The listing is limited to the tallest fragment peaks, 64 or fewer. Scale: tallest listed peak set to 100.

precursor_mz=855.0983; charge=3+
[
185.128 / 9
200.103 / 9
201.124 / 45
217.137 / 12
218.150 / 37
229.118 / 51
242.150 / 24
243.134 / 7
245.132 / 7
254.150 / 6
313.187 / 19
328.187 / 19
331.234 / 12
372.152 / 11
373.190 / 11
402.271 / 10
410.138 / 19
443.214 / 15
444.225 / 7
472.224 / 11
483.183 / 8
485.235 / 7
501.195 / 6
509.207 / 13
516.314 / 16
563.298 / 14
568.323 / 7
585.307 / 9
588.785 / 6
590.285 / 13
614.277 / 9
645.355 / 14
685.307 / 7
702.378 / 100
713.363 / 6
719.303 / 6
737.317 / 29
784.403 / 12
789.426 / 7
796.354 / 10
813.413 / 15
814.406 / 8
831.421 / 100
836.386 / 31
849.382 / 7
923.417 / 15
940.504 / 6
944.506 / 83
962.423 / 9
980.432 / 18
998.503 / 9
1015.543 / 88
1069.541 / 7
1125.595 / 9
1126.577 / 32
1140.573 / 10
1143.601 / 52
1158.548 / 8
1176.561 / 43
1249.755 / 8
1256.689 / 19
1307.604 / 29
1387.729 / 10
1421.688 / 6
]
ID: DLVDFM[Oxidation]VSGPVMIQALEGENAIAK
Chance of being right: 99%
Alternative assignments: nothing close
PTMs: oxidation on M6 | Elemental formula: C112H183N27O37S2 | Calculated mass: 2562.2710 Da | Explained intensity: 87% | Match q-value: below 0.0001 | Protein match: Nucleoside diphosphate kinase (ndk, Q0K958) | Protein positions: 62-85 | Observed mass: 2562.273 Da | Order not shown by the fragments: D1-L2, P10-V11, A23-K24
Peak labels:
- int. AL, 185.128
- int. QA, 200.103
- a2, 201.124
- int. MI-CO, 217.137
- y2, 218.150
- b2, 229.118
- int. IQ, 242.150
- int. LE, 243.134
- int. MI, 245.132
- int. GPV, 254.150
- int. IQA, 313.187
- b3, 328.187
- y3, 331.234
- int. GENA, 372.152
- int. MIQ, 373.190
- y4, 402.271
- int. DFM[Oxidation], 410.138
- b4, 443.214
- int. MIQA, 444.225
- int. VDFM[Oxidation], 509.207
- y5, 516.314
- y11-H2O^2+, 563.298
- b5, 590.285
- y6, 645.355
- y7, 702.378
- b6-H2O, 719.303
- b6, 737.317
- y8-H2O, 813.413
- y8, 831.421
- b7, 836.386
- b8, 923.417
- y9, 944.506
- b9-H2O, 962.423
- b9, 980.432
- y10, 1015.543
- y11-H2O, 1125.595
- y11-NH3, 1126.577
- y11, 1143.601
- b11-H2O, 1158.548
- b11, 1176.561
- y12, 1256.689
- b12, 1307.604
- y13, 1387.729

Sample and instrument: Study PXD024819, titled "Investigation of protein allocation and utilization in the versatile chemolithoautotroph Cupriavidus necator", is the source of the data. Source organism: Cupriavidus necator H16. Protein cleavage by trypsin. Precursors were fragmented using HCD; instrument: Q Exactive HF.